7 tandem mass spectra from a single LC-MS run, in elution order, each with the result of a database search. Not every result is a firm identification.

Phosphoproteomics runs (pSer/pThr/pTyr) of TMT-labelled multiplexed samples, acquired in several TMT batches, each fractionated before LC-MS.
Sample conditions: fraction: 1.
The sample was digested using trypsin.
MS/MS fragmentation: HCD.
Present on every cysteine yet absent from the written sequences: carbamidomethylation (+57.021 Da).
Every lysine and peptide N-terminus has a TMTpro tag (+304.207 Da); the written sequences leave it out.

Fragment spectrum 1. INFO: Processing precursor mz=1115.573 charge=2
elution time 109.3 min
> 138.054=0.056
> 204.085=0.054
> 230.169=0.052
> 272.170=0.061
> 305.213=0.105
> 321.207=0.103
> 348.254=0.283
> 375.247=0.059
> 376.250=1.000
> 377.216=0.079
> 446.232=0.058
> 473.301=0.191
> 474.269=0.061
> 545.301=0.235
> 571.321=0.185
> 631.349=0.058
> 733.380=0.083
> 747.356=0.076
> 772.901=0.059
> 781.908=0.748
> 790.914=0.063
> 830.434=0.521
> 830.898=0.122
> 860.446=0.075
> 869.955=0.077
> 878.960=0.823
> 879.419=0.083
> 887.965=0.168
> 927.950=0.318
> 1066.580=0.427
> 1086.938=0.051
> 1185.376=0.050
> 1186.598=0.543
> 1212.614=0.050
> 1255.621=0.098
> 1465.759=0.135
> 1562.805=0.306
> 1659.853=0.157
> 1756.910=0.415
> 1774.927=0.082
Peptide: APPPPIS[Phospho]PTQLSDVSSPR - 98%
Modified residues: phosphorylation on S7; Monoisotopic mass: 2229.1367 Da; Cleavages seen: 9 of 17; Order not fixed by the main ion series: P4-S7, P8-Q10, S12-D13, P17-R18
Peak annotations:
> 138.054=0.056 unknown
> 204.085=0.054 unknown
> 230.169=0.052 unknown
> 272.170=0.061 y2
> 305.213=0.105 intact tag
> 321.207=0.103 unknown
> 348.254=0.283 a1
> 375.247=0.059 unknown
> 376.250=1.000 b1
> 377.216=0.079 unknown
> 446.232=0.058 y4
> 473.301=0.191 b2
> 474.269=0.061 unknown
> 545.301=0.235 y5
> 571.321=0.185 unknown
> 631.349=0.058 unknown
> 733.380=0.083 y14-H3PO4++
> 747.356=0.076 y7
> 772.901=0.059 unknown
> 781.908=0.748 y15-H3PO4++
> 790.914=0.063 unknown
> 830.434=0.521 y16-H3PO4++
> 830.898=0.122 y15++
> 860.446=0.075 y8
> 869.955=0.077 unknown
> 878.960=0.823 y17-H3PO4++
> 879.419=0.083 y16++
> 887.965=0.168 unknown
> 927.950=0.318 y17++
> 1066.580=0.427 precursor-H3PO4++
> 1086.938=0.051 unknown
> 1185.376=0.050 unknown
> 1186.598=0.543 y11
> 1212.614=0.050 unknown
> 1255.621=0.098 y12-H3PO4
> 1465.759=0.135 b11-H2O
> 1562.805=0.306 y15-H3PO4
> 1659.853=0.157 y16-H3PO4
> 1756.910=0.415 y17-H3PO4
> 1774.927=0.082 unknown

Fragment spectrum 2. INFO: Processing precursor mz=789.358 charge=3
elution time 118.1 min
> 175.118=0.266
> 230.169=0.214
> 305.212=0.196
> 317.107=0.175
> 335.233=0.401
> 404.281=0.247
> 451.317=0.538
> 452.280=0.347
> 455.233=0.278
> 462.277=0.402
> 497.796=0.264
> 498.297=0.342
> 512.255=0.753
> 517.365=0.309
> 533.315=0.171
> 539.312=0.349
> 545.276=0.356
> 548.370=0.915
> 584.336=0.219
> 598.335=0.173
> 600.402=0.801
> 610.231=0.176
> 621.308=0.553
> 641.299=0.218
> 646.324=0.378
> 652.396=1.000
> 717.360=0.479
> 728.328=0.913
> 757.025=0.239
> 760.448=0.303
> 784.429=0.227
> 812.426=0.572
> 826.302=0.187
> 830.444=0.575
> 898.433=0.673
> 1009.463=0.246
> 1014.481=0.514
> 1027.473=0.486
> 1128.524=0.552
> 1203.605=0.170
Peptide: FSLCSDNLEGISEGPS[Phospho]NR - 95%
Modified residues: phosphorylation on S16; Monoisotopic mass: 2365.0582 Da; Cleavages seen: 9 of 17; Order not fixed by the main ion series: S5-D6, L8-I11, S12-E13, G14-N17
Peak annotations:
> 175.118=0.266 y1
> 230.169=0.214 unknown
> 305.212=0.196 intact tag
> 317.107=0.175 internal SDN
> 335.233=0.401 unknown
> 404.281=0.247 unknown
> 451.317=0.538 unknown
> 452.280=0.347 b1
> 455.233=0.278 y4-H3PO4
> 462.277=0.402 unknown
> 497.796=0.264 unknown
> 498.297=0.342 unknown
> 512.255=0.753 y5-H3PO4
> 517.365=0.309 unknown
> 533.315=0.171 unknown
> 539.312=0.349 b2
> 545.276=0.356 unknown
> 548.370=0.915 unknown
> 584.336=0.219 unknown
> 598.335=0.173 unknown
> 600.402=0.801 unknown
> 610.231=0.176 y5
> 621.308=0.553 unknown
> 641.299=0.218 y6-H3PO4
> 646.324=0.378 unknown
> 652.396=1.000 b3
> 717.360=0.479 unknown
> 728.328=0.913 y7-H3PO4
> 757.025=0.239 unknown
> 760.448=0.303 unknown
> 784.429=0.227 a4
> 812.426=0.572 b4
> 826.302=0.187 y7
> 830.444=0.575 unknown
> 898.433=0.673 y9-H3PO4
> 1009.463=0.246 unknown
> 1014.481=0.514 b6
> 1027.473=0.486 y10-H3PO4
> 1128.524=0.552 b7
> 1203.605=0.170 unknown

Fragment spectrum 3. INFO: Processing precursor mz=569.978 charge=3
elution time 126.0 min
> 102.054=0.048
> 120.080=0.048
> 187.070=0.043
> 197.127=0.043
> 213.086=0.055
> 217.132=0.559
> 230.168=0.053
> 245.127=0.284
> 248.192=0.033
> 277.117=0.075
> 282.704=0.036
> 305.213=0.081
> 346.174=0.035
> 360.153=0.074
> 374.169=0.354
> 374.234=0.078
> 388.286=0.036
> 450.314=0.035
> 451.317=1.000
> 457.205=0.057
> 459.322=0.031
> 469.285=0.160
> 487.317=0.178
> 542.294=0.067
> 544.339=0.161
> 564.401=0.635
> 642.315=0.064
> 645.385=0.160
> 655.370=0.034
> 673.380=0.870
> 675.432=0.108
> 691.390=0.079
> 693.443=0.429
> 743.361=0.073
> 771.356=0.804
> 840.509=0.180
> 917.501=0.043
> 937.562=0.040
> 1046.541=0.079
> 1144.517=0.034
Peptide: S[Phospho]LGEPFEIK - 98%
Modified residues: phosphorylation on S1; Monoisotopic mass: 1706.9141 Da; Cleavages seen: 6 of 8; Order not fixed by the main ion series: S1-G3
Peak annotations:
> 102.054=0.048 imm. E
> 120.080=0.048 imm. F
> 187.070=0.043 internal GE
> 197.127=0.043 unknown
> 213.086=0.055 unknown
> 217.132=0.559 internal PF-CO
> 230.168=0.053 unknown
> 245.127=0.284 internal PF
> 248.192=0.033 unknown
> 277.117=0.075 internal FE
> 282.704=0.036 y2++
> 305.213=0.081 intact tag
> 346.174=0.035 unknown
> 360.153=0.074 unknown
> 374.169=0.354 internal EPF
> 374.234=0.078 unknown
> 388.286=0.036 unknown
> 450.314=0.035 unknown
> 451.317=1.000 y1
> 457.205=0.057 unknown
> 459.322=0.031 unknown
> 469.285=0.160 y5++
> 487.317=0.178 b2-H3PO4
> 542.294=0.067 unknown
> 544.339=0.161 b3-H3PO4
> 564.401=0.635 y2
> 642.315=0.064 b3
> 645.385=0.160 unknown
> 655.370=0.034 unknown
> 673.380=0.870 b4-H3PO4
> 675.432=0.108 y3-H2O
> 691.390=0.079 unknown
> 693.443=0.429 y3
> 743.361=0.073 a4
> 771.356=0.804 b4
> 840.509=0.180 y4
> 917.501=0.043 b6-H3PO4
> 937.562=0.040 y5
> 1046.541=0.079 b7-H3PO4
> 1144.517=0.034 b7

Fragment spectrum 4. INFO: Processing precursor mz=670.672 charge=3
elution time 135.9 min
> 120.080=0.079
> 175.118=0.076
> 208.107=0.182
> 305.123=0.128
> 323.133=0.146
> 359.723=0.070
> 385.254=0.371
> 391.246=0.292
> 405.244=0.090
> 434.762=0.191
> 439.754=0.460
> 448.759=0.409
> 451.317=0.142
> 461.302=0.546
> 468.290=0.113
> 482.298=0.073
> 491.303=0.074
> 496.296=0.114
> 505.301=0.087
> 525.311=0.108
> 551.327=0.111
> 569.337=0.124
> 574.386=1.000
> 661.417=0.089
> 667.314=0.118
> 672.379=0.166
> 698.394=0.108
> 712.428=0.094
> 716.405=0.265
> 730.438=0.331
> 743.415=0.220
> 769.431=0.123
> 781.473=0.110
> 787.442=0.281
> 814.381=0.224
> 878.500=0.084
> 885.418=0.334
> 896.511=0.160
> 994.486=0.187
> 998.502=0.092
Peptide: GVLSS[Phospho]PSLAFTT[Phospho]PIR - 95%
Modified residues: phosphorylation on S5 and phosphorylation on T12; Monoisotopic mass: 2008.9961 Da; Cleavages seen: 9 of 14; Order not fixed by the main ion series: G1-V2, S5-S7, T11-T12, P13-I14
Peak annotations:
> 120.080=0.079 imm. F
> 175.118=0.076 y1
> 208.107=0.182 unknown
> 305.123=0.128 unknown
> 323.133=0.146 unknown
> 359.723=0.070 unknown
> 385.254=0.371 y3
> 391.246=0.292 unknown
> 405.244=0.090 unknown
> 434.762=0.191 unknown
> 439.754=0.460 unknown
> 448.759=0.409 unknown
> 451.317=0.142 unknown
> 461.302=0.546 b2
> 468.290=0.113 y4-H3PO4
> 482.298=0.073 unknown
> 491.303=0.074 unknown
> 496.296=0.114 unknown
> 505.301=0.087 unknown
> 525.311=0.108 unknown
> 551.327=0.111 unknown
> 569.337=0.124 y5-H3PO4
> 574.386=1.000 b3
> 661.417=0.089 b4
> 667.314=0.118 y5
> 672.379=0.166 unknown
> 698.394=0.108 unknown
> 712.428=0.094 unknown
> 716.405=0.265 y6-H3PO4
> 730.438=0.331 b5-H3PO4
> 743.415=0.220 unknown
> 769.431=0.123 unknown
> 781.473=0.110 unknown
> 787.442=0.281 y7-H3PO4
> 814.381=0.224 y6
> 878.500=0.084 unknown
> 885.418=0.334 y7
> 896.511=0.160 unknown
> 994.486=0.187 b7-H2O
> 998.502=0.092 y8

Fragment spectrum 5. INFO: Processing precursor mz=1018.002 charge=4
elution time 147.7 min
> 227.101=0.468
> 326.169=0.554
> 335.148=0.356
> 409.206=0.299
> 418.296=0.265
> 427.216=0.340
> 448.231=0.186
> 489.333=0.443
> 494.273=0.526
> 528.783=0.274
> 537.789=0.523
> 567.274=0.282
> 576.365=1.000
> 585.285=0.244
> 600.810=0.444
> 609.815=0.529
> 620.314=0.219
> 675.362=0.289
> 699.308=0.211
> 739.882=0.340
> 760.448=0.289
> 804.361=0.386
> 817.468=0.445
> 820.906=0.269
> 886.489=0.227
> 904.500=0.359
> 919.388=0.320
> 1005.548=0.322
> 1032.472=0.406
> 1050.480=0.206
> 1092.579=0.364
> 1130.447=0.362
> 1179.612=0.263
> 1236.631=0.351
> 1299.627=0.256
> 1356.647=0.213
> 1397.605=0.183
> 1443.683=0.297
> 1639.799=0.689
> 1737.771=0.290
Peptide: LASPSGSTSSGLEVVAPEVTSAPVSGPGILDDS[Phospho]ATICR - 95%
Modified residues: phosphorylation on S33; Monoisotopic mass: 4067.9935 Da; Cleavages seen: 16 of 37; Order not fixed by the main ion series: P4-S5, L12-A22, P23-G26, P27-I29, L30-S33, A34-T35, C37-R38
Peak annotations:
> 227.101=0.468 internal PE
> 326.169=0.554 internal PEV
> 335.148=0.356 y2
> 409.206=0.299 unknown
> 418.296=0.265 b1
> 427.216=0.340 internal PEVT
> 448.231=0.186 y3
> 489.333=0.443 b2
> 494.273=0.526 unknown
> 528.783=0.274 unknown
> 537.789=0.523 unknown
> 567.274=0.282 unknown
> 576.365=1.000 b3
> 585.285=0.244 internal PEVTSA
> 600.810=0.444 unknown
> 609.815=0.529 unknown
> 620.314=0.219 y5
> 675.362=0.289 unknown
> 699.308=0.211 y12++
> 739.882=0.340 unknown
> 760.448=0.289 b5
> 804.361=0.386 y7-H3PO4
> 817.468=0.445 b6
> 820.906=0.269 unknown
> 886.489=0.227 b7-H2O
> 904.500=0.359 b7
> 919.388=0.320 y8-H3PO4
> 1005.548=0.322 b8
> 1032.472=0.406 y9-H3PO4
> 1050.480=0.206 unknown
> 1092.579=0.364 b9
> 1130.447=0.362 y9
> 1179.612=0.263 b10
> 1236.631=0.351 b11
> 1299.627=0.256 y12-H3PO4
> 1356.647=0.213 y13-H3PO4
> 1397.605=0.183 y12
> 1443.683=0.297 y14-H3PO4
> 1639.799=0.689 y16-H3PO4
> 1737.771=0.290 y16

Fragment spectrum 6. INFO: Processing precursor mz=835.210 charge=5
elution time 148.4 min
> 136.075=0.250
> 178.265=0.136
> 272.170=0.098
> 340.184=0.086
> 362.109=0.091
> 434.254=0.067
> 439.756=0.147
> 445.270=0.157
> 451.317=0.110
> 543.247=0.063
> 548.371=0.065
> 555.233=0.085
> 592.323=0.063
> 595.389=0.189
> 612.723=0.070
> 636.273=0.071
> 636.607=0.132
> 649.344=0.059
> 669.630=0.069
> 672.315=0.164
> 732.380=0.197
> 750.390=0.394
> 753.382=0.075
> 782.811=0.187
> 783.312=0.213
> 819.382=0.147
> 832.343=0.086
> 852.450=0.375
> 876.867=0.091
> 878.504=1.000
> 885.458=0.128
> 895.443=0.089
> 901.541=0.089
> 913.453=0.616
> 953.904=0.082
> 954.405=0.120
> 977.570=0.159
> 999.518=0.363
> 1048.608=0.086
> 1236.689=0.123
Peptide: ETGGTYPPS[Phospho]PPPHSS[Phospho]PTPAATVAATVSTAVPGEPLLPR - 30%; or ETGGTYPPS[Phospho]PPPHSSPT[Phospho]PAATVAATVSTAVPGEPLLPR - 15%; or ETGGTYPPSPPPHSS[Phospho]PT[Phospho]PAATVAATVSTAVPGEPLLPR - 10%; or ETGGTYPPS[Phospho]PPPHS[Phospho]SPTPAATVAATVSTAVPGEPLLPR - 5%
Localization is not certain.
Peak annotations for the first candidate:
> 136.075=0.250 imm. Y
> 178.265=0.136 unknown
> 272.170=0.098 y2
> 340.184=0.086 internal EPL
> 362.109=0.091 internal PPS[Phospho]
> 434.254=0.067 b1
> 439.756=0.147 y8++
> 445.270=0.157 unknown
> 451.317=0.110 unknown
> 543.247=0.063 unknown
> 548.371=0.065 unknown
> 555.233=0.085 unknown
> 592.323=0.063 b3
> 595.389=0.189 y5
> 612.723=0.070 unknown
> 636.273=0.071 unknown
> 636.607=0.132 unknown
> 649.344=0.059 b4
> 669.630=0.069 unknown
> 672.315=0.164 unknown
> 732.380=0.197 b5-H2O
> 750.390=0.394 b5
> 753.382=0.075 unknown
> 782.811=0.187 unknown
> 783.312=0.213 unknown
> 819.382=0.147 unknown
> 832.343=0.086 unknown
> 852.450=0.375 unknown
> 876.867=0.091 unknown
> 878.504=1.000 y8
> 885.458=0.128 a6
> 895.443=0.089 b6-H2O
> 901.541=0.089 unknown
> 913.453=0.616 b6
> 953.904=0.082 unknown
> 954.405=0.120 unknown
> 977.570=0.159 y9
> 999.518=0.363 unknown
> 1048.608=0.086 y10
> 1236.689=0.123 y12

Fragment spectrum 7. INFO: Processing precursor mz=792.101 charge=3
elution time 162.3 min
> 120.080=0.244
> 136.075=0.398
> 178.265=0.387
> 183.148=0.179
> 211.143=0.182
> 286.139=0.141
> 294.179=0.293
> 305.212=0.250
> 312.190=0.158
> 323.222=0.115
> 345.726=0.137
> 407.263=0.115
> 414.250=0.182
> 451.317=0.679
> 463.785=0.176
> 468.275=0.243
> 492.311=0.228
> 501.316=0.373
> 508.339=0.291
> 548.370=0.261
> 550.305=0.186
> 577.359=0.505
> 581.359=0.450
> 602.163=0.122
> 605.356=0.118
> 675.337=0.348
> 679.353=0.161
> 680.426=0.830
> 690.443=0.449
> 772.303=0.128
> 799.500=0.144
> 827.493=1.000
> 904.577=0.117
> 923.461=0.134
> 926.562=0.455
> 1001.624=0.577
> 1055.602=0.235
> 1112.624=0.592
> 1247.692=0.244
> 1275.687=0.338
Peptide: YIVFVEGYPLTIS[Phospho]GK - 99%
Modified residues: phosphorylation on S13; Monoisotopic mass: 2373.2882 Da; Cleavages seen: 11 of 14; Order not fixed by the main ion series: P9-I12
Peak annotations:
> 120.080=0.244 imm. F
> 136.075=0.398 imm. Y
> 178.265=0.387 unknown
> 183.148=0.179 internal PL-CO
> 211.143=0.182 internal PL
> 286.139=0.141 internal VEG
> 294.179=0.293 internal PLT-H2O
> 305.212=0.250 intact tag
> 312.190=0.158 internal PLT
> 323.222=0.115 unknown
> 345.726=0.137 y4-H3PO4++
> 407.263=0.115 unknown
> 414.250=0.182 unknown
> 451.317=0.679 y1
> 463.785=0.176 unknown
> 468.275=0.243 b1
> 492.311=0.228 unknown
> 501.316=0.373 y7-H3PO4++
> 508.339=0.291 y2
> 548.370=0.261 unknown
> 550.305=0.186 y7++
> 577.359=0.505 y3-H3PO4
> 581.359=0.450 b2
> 602.163=0.122 unknown
> 605.356=0.118 unknown
> 675.337=0.348 y3
> 679.353=0.161 unknown
> 680.426=0.830 b3
> 690.443=0.449 y4-H3PO4
> 772.303=0.128 unknown
> 799.500=0.144 a4
> 827.493=1.000 b4
> 904.577=0.117 y6-H3PO4
> 923.461=0.134 unknown
> 926.562=0.455 b5
> 1001.624=0.577 y7-H3PO4
> 1055.602=0.235 b6
> 1112.624=0.592 b7
> 1247.692=0.244 a8
> 1275.687=0.338 b8